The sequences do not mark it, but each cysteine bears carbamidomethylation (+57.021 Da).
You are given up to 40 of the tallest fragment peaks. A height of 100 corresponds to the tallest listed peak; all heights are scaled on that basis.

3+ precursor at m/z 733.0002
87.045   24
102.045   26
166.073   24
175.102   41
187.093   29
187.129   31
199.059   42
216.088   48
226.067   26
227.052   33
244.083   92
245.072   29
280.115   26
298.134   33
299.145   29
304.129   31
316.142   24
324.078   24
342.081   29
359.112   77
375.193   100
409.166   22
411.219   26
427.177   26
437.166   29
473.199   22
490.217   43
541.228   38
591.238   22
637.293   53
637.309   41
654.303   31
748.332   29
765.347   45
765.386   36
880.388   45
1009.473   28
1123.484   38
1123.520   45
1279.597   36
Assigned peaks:
int. VM[+15.9949]G	304.13
y3	375.19
y4-NH3	473.20
y4	490.22
b5-H2O	541.23
y5	637.29
b6-H2O	654.30
y6-NH3	748.33
y6	765.35
y7	880.39
y9	1123.48
Ranked matches:
1. NEDVTIVM[+15.9949]GVNEDQFDAER (90%)
Chemical formula: C90H141N25O37S
Error: +6.7 ppm
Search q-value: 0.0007
Protein's organism: Bacillus subtilis
Observed mass: 2195.979 Da
Stretches of unproven order: N1-V10, N11-E12, A17-R19

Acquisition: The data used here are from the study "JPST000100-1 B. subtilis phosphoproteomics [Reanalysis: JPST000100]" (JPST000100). Derived from Bacillus subtilis. Conditions of this sample: extract: phosphopeptide enrichment. Proteins were subjected to digestion with trypsin. MS used: TripleTOF 5600.